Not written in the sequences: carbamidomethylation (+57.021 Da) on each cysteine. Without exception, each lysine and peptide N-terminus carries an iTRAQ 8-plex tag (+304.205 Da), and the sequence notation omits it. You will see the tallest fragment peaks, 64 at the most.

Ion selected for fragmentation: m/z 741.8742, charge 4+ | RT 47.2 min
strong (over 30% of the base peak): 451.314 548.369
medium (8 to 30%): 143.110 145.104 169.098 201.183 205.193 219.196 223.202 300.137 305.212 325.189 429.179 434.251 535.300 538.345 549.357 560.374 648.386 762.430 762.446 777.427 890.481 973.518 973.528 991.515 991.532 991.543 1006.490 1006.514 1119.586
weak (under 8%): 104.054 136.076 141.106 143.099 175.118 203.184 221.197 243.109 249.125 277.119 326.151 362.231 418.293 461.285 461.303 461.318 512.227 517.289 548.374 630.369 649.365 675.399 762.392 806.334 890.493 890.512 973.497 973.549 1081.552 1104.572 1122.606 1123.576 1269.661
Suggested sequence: ETINQTMFPAMETFEINDPK 99%
PTMs: only the fixed ones
Elemental formula: C117[13C]14H206N30[15N]2O41S2
Monoisotopic mass: 2963.4870 Da
Bond coverage: 11 of 19
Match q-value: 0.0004
Measured neutral mass: 2963.468 Da
Stretches of unproven order: M7-F8, P9-E15, N17-D18
Assignments:
- y1 +K, 451.314
- y2 +P, 548.369
- y4 +ND, 777.427
- y5 +I, 890.512
- b1 +E, 434.251
- b2 +T, 535.300
- b3 +I, 648.386
- b4 +N, 762.430
- b5 +Q, 890.493
- b6 +T, 991.532
- b8 +MF, 1269.661
- b2-H2O, 517.289
- b3-H2O, 630.369
- b6-H2O, 973.528
- b7-H2O, 1104.572
- int(PA), 169.098
- int(NQ), 243.109
- int(FE), 277.119
- int(PAM), 300.137
- int(PAME), 429.179
- imm M, 104.054
- cleaved tag, 305.212

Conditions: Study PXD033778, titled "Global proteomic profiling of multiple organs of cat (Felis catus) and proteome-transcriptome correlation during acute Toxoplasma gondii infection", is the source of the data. The sample was sourced from Felis catus. Enzymatic digestion was performed using trypsin. Mass spectrometer used: TripleTOF 5600.